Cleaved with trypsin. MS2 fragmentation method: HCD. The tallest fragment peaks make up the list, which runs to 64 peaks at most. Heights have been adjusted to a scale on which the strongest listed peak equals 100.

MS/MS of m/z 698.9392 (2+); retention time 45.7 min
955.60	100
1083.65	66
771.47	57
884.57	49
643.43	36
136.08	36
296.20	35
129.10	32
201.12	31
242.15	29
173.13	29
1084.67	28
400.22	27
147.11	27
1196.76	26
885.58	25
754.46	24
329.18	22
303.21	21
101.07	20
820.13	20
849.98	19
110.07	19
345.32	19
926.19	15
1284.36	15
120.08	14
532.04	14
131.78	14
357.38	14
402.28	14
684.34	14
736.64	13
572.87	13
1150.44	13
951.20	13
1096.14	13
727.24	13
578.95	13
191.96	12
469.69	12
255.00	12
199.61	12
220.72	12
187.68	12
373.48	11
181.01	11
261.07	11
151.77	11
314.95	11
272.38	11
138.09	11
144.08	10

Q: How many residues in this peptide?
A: Residue count: 12.

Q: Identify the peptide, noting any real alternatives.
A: ISLQAIQQLVRK
Confidence: 99%

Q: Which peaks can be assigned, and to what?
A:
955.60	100 y(8)
1083.65	66 y(9)
771.47	57 y(6)
884.57	49 y(7)
643.43	36 y(5)
136.08	36 ?
296.20	35 b(3)-H2O
129.10	32 y(1)-H2O
201.12	31 b(2)
242.15	29 internal LQ
173.13	29 a(2)
1084.67	28 ?
400.22	27 ?
147.11	27 y(1)
1196.76	26 y(10)
885.58	25 ?
754.46	24 b(7)
329.18	22 internal SLQ
303.21	21 y(2)
101.07	20 immonium Q
820.13	20 ?
849.98	19 ?
110.07	19 ?
345.32	19 ?
926.19	15 ?
1284.36	15 ?
120.08	14 ?
532.04	14 ?
131.78	14 ?
357.38	14 ?
402.28	14 y(3)
684.34	14 ?
736.64	13 ?
572.87	13 ?
1150.44	13 ?
951.20	13 ?
1096.14	13 ?
727.24	13 ?
578.95	13 ?
191.96	12 ?
469.69	12 ?
255.00	12 ?
199.61	12 ?
220.72	12 ?
187.68	12 ?
373.48	11 ?
181.01	11 ?
261.07	11 ?
151.77	11 ?
314.95	11 ?
272.38	11 ?
138.09	11 ?
144.08	10 ?

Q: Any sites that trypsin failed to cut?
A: 1 missed, following R11.

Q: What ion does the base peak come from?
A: m/z 955.60 is labelled y(8), which refers to the last 8 residues (AIQQLVRK), charge 1+.

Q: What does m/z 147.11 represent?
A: m/z: 147.11 | Ion: y(1) | Description: the last residue (K), charge 1+